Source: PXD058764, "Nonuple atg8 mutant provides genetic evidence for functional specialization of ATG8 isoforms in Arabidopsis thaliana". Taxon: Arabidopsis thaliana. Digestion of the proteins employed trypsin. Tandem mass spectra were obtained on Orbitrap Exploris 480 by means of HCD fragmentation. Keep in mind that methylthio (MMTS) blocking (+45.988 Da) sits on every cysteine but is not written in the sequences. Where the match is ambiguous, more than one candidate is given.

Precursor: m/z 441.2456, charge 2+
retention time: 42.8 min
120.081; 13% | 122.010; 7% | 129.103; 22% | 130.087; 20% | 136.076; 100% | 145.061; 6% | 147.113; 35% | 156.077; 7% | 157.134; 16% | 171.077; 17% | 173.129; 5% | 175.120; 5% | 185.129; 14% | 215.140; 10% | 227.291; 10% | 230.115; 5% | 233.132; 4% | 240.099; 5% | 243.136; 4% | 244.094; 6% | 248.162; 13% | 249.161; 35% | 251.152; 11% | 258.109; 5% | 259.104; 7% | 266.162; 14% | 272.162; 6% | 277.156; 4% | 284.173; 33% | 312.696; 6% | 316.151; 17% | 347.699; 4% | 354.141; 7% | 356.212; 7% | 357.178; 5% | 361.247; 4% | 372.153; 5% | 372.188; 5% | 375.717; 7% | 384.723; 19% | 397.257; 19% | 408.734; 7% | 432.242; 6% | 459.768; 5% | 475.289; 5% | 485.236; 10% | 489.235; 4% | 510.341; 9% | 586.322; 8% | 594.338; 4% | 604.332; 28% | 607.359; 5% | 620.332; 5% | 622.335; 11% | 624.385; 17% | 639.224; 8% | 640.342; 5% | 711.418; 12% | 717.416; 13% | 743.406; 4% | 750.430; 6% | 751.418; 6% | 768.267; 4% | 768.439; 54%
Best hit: (ac)-AGSNILHK
Estimated probability: 0.99
Runners-up: none found
Modified residues: acetylation on the N-terminus; Chemical formula: C38H64N12O12; Monoisotopic mass: 880.4767 Da; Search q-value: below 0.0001; From protein: Probable protein phosphatase 2C 58 (At4g28400, Q93YW5); Protein positions: 2-9; Taxon: Arabidopsis thaliana
Peak identities: 129.103 y1-H2O, 130.087 y1-NH3, 145.061 int GS, 147.113 y1, 171.077 b2, 230.115 a3, 240.099 b3-H2O, 251.152 int LH, 258.109 b3, 259.104 int GSN, 266.162 y2-H2O, 284.173 y2, 312.696 y5²⁺, 347.699 y6-NH3²⁺, 354.141 b4-H2O, 356.212 y6²⁺, 372.153 b4, 372.188 int GSNI, 375.717 y7-H2O²⁺, 384.723 y7²⁺, 397.257 y3, 432.242 prec-H2O²⁺, 485.236 b5, 510.341 y4, 607.359 y5-NH3, 624.385 y5, 711.418 y6, 750.430 y7-H2O, 751.418 y7-NH3, 768.439 y7